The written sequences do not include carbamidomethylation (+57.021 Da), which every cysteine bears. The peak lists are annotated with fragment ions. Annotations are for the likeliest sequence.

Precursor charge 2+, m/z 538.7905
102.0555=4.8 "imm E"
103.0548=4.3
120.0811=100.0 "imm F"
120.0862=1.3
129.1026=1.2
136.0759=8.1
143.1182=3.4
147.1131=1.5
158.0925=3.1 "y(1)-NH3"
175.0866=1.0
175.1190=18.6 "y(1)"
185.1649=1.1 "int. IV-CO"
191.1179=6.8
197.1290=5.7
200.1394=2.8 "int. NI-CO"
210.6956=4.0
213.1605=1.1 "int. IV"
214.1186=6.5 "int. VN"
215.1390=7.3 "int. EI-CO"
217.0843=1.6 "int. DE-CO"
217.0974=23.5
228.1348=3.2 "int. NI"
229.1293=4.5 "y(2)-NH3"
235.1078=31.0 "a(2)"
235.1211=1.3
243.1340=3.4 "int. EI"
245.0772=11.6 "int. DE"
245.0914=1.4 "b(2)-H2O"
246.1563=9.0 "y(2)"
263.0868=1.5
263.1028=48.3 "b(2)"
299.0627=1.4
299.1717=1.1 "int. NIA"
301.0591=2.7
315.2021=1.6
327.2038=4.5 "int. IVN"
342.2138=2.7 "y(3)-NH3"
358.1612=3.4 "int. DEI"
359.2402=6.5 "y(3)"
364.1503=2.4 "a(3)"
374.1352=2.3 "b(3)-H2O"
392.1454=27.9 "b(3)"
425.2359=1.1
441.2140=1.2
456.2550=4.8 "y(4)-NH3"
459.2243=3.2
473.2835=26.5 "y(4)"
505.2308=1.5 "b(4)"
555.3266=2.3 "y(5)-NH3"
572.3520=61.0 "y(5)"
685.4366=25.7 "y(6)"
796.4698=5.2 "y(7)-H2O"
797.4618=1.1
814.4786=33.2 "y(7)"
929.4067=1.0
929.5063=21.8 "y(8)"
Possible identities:
#1 FDEIVNIAR, probability 0.99
Matched intensity: 86%; Bonds covered: 8 of 8; Source protein: Large ribosomal subunit protein uL11 (RPL12, P30050); Residues: 106-114; Protein's organism: Homo sapiens; Neutral mass: 1075.566 Da; Specificity: one end was not made by the enzyme; Order taken from the database: none

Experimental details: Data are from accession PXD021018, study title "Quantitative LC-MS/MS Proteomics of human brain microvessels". The origin of the sample is Homo sapiens. Recorded for this sample: material: brain microvessels; extract: tryptic peptides (FASP). Proteolytic enzyme: trypsin. These are HCD spectra acquired on Q Exactive HF.